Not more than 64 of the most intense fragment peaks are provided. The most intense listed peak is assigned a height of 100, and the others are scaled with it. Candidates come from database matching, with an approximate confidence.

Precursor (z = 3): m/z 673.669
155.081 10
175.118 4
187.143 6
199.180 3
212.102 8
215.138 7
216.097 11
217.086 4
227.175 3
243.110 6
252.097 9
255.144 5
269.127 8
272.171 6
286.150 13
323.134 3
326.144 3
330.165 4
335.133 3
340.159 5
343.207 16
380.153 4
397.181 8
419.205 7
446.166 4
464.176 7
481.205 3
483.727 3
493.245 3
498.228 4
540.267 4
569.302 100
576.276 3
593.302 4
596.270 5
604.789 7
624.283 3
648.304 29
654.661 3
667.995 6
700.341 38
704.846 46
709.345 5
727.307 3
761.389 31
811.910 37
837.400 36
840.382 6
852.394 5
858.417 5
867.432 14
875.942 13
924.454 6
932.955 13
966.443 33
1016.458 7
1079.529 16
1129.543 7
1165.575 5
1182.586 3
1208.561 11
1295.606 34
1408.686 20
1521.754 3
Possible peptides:
* GPNQTILSEIEHMPEAPR (very strong)
Formula: C86H139N25O29S; Monoisotopic mass: 2017.9891 Da; Share of listed intensity explained: 87%; Bond coverage: 16 of 17; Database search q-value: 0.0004; Residues whose order the peaks leave open: P14-E15
Peak identities: 175.118 y1 +R; 272.171 y2 +P; 343.207 y3 +A; 569.302 y5 +PE; 700.341 y6 +M; 837.400 y7 +H; 419.205 y7(2+); 966.443 y8 +E; 483.727 y8(2+); 1079.529 y9 +I; 540.267 y9(2+); 1208.561 y10 +E; 604.789 y10(2+); 1295.606 y11 +S; 648.304 y11(2+); 1408.686 y12 +L; 704.846 y12(2+); 1521.754 y13 +I; 761.389 y13(2+); 811.910 y14(2+) +T; 875.942 y15(2+) +Q; 932.955 y16(2+) +N; 654.661 y17(3+) +P; 155.081 b2 +GP; 269.127 b3 +N; 397.181 b4 +Q; 498.228 b5 +T; 1182.586 b11; 255.144 y2-NH3; 596.270 y10-NH3(2+); 867.432 y15-NH3(2+); 924.454 y16-NH3(2+); 252.097 b3-NH3; 380.153 b4-NH3; 481.205 b5-NH3; 593.302 b6-H2O; 1165.575 b11-NH3; 667.995 prec-NH3(3+); 187.143 internal-TI-CO; 199.180 internal-IL-CO; 212.102 internal-PN; 215.138 internal-TI; 227.175 internal-IL; 243.110 internal-NQ; 330.165 internal-LSE; 340.159 internal-PNQ

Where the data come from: Sampled organism(s): Arabidopsis thaliana. Digestion of the proteins employed trypsin.